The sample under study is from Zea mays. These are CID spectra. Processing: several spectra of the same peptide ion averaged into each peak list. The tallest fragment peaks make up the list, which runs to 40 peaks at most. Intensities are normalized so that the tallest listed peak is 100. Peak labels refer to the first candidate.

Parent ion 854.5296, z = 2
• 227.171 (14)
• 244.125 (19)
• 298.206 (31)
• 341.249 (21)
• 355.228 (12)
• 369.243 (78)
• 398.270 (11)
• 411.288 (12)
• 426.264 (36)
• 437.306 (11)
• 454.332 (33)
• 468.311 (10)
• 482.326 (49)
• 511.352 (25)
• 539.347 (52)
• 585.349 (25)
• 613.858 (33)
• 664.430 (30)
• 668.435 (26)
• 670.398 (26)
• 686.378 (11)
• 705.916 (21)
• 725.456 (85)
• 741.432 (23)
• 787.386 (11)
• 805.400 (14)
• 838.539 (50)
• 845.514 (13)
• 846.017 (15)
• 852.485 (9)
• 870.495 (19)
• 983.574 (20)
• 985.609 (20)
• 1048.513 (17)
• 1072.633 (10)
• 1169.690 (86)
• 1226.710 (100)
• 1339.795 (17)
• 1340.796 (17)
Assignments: 668.435 = y6, 725.456 = y7 +G, 838.539 = y8 +L, 985.609 = y9 +F, 1072.633 = y10 +S, 1169.690 = y11 +P, 585.349 = y11^2, 1226.710 = y12 +G, 613.858 = y12^2, 1339.795 = y13 +L, 670.398 = y13^2, 705.916 = y14^2 +A, 741.432 = y15^2 +A, 227.171 = b2 +LL, 298.206 = b3 +A, 369.243 = b4 +A, 482.326 = b5 +L, 539.347 = b6 +G, 870.495 = b9 +PSF, 983.574 = b10 +L, 852.485 = b9-H2O, 341.249 = a4, 454.332 = a5, 511.352 = a6, 845.514 = parent-H2O^2, 846.017 = parent-H2O^2 iso1, 1340.796 = y13 iso1
Candidates, best first:
1. LLAALGPSFLGPVAILR, 99%
Modified residues: none
Formula: C82H138N20O19
Bonds covered: 10 of 16